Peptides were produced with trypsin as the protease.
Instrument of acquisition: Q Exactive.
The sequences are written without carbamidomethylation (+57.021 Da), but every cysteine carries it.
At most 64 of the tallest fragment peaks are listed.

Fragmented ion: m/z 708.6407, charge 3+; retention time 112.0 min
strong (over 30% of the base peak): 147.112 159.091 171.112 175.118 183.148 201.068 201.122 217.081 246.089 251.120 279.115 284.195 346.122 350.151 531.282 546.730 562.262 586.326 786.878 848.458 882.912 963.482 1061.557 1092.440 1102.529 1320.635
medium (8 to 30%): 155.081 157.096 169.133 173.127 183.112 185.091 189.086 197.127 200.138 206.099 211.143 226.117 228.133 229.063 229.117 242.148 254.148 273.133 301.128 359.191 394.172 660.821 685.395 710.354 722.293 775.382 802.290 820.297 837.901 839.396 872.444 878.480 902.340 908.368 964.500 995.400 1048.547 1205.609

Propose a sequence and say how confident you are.
NWGCSNTVIPSWCPASCK - 0.99

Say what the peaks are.
y1 +K 147.11
y3 +SC 394.17
y5 +PA 562.26
y6 +C 722.29
y7 +W 908.37
y8 +S 995.40
y9 2+ +P 546.73
b2 +NW 301.13
b7 820.30
b7-H2O 802.29
b8-NH3 902.34
a2 273.13
Imm-W 159.09
Probable co-eluting peptide: MNLSEEVDLEDYVARPDK/3 at m/z 708.34, with b2 246.09, y3 359.19, y5 586.33, y6 685.40, y7 848.46, y8 963.48, y10 1205.61, y11 1320.64